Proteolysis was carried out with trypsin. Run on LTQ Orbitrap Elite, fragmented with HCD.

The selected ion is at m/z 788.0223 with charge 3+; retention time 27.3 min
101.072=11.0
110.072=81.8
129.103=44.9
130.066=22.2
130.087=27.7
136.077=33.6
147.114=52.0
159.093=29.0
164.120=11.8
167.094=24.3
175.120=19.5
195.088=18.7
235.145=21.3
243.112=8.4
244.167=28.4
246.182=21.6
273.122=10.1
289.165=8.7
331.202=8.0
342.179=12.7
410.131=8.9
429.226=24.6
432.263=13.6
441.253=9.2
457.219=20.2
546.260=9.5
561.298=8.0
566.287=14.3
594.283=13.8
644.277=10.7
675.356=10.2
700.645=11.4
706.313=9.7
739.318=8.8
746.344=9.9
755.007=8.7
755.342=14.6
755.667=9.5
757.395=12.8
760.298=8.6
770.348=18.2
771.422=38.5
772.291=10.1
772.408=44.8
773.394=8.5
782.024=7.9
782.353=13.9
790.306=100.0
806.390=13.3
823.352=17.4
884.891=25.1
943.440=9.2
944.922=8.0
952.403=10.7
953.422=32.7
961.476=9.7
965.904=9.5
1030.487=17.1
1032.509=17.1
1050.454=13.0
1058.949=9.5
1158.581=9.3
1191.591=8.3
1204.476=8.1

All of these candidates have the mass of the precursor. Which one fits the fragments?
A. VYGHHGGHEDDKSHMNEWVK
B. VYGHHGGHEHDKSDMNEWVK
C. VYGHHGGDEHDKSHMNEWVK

VYGHHGGDEHDKSHMNEWVK, listed as C.

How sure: 0.99
Peak assignments: y1 147.114; y2 246.182; y3 432.263; y4 561.298; y5 675.356; y6 806.390; y7 943.440; y8 1030.487; y9 1158.581; y12^2 770.348; y15^2 884.891; y16^2 953.422; y18^2 1050.454; y18^3 700.645; b4 457.219; b5 594.283; b8 823.352; b9 952.403; b11 1204.476; b17^2 965.904; b18^2 1058.949; y1-18 129.103; y1-17 130.087; y16-17^2 944.922; a2 235.145; a4 429.226; a5 566.287; prec-18^3 782.024; prec-17^3 782.353; int. GH-28 167.094; int. GH 195.088; immonium H 110.072; immonium Y 136.077; immonium W 159.093